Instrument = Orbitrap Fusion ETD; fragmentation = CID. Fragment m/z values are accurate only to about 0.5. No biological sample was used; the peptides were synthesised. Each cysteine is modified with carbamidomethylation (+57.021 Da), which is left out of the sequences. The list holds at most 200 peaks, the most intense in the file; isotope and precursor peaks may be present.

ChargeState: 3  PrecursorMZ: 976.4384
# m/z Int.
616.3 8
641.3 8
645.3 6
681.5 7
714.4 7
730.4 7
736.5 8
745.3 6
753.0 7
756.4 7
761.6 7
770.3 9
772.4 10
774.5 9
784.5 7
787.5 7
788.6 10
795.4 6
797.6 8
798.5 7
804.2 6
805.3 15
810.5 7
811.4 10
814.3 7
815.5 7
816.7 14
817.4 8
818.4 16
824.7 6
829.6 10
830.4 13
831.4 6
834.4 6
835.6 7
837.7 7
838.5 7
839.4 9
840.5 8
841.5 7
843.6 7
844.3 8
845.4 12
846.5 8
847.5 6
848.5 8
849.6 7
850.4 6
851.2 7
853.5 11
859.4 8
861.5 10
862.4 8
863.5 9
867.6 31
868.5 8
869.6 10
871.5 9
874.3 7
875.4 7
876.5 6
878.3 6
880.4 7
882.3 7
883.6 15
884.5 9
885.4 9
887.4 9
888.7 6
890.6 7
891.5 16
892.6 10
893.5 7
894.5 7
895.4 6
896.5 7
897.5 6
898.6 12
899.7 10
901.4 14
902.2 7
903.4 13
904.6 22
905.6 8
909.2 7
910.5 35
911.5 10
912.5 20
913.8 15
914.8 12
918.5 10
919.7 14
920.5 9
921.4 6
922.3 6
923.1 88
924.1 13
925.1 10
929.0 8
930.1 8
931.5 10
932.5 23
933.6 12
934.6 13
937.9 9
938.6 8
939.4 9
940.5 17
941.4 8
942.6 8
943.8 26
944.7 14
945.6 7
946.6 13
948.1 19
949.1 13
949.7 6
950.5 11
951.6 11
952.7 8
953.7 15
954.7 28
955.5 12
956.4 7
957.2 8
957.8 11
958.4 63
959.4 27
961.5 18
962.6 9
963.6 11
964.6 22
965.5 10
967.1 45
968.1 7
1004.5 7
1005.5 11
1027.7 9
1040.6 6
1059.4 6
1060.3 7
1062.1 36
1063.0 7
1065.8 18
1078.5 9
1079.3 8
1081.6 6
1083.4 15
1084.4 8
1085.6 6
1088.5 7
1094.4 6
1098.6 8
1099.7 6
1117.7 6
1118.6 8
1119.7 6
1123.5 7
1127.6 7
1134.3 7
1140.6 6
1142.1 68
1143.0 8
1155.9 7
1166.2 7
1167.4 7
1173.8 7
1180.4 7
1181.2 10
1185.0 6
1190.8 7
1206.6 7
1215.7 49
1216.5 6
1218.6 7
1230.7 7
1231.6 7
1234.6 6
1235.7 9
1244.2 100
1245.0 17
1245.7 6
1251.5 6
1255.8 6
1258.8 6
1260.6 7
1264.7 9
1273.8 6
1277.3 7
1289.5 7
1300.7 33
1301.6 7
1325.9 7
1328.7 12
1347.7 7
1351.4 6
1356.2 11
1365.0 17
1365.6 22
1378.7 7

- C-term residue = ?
  That is arginine (R).

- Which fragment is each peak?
  1244.2 -> y21++; 923.1 -> y16++; 1142.1 -> y19++; 1215.7 -> y20++; 1062.1 -> y18++; 910.5 -> y23+++; 1300.7 -> y22++; 867.6 -> y22+++; 818.4 -> y7; 1083.4 -> b9; 1328.7 -> b23++; 788.6 -> y13++; 1264.7 -> b22++; 1084.4 -> b9 M+1; 1231.6 -> y10; 645.3 -> b6

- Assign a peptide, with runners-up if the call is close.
  VVELGFCYDPDGGTWHEFPSPHQPR (0.90)

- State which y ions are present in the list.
  y7, y10, y13, y16, y18, y19, y20, y21, y22 and y23.

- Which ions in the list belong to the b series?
  b6, b9, b22 and b23.